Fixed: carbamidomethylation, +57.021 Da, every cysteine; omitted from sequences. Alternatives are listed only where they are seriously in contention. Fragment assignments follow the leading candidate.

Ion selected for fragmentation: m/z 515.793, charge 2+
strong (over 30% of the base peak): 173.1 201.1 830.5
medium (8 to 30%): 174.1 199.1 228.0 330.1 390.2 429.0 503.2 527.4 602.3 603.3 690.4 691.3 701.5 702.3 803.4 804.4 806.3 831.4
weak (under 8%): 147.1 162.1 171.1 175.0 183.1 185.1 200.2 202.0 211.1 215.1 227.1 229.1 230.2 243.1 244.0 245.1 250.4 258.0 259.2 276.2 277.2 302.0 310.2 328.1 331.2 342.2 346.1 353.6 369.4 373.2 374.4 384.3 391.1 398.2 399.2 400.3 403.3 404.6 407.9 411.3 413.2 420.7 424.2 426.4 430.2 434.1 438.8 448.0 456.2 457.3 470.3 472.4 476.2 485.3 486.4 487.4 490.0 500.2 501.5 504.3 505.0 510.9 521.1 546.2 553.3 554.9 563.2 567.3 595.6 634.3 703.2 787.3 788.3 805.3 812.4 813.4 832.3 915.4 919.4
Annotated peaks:
147.1: y1
276.2: y2
390.2: y3
503.2: y4
602.3: y5
701.5: y6
830.5: y7
201.1: b2
330.1: b3
373.2: y3-NH3
485.3: y4-H2O
812.4: y7-H2O
183.1: b2-H2O
411.3: b4-H2O
173.1: a2
504.3: y4 iso1
603.3: y5 iso1
831.4: y7 iso1
Rank 1: SLEVVLNEK (99%)
PTMs: none | Formula: C45H79N11O16 | Calculated monoisotopic mass: 1029.5706 Da | Explained intensity: 46% | From protein: Elongation factor Ts (tsf, D6GRY0) | Protein positions: 122-130 | Taxon: Filifactor alocis | Order not shown by the fragments: S1-L2

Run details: Sample organism: Filifactor alocis. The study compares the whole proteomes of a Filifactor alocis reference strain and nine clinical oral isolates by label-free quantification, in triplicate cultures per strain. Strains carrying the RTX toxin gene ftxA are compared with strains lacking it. Protein digestion was performed with trypsin. Acquisition: HCD on Orbitrap Fusion. Fragment m/z values are accurate only to about 0.5.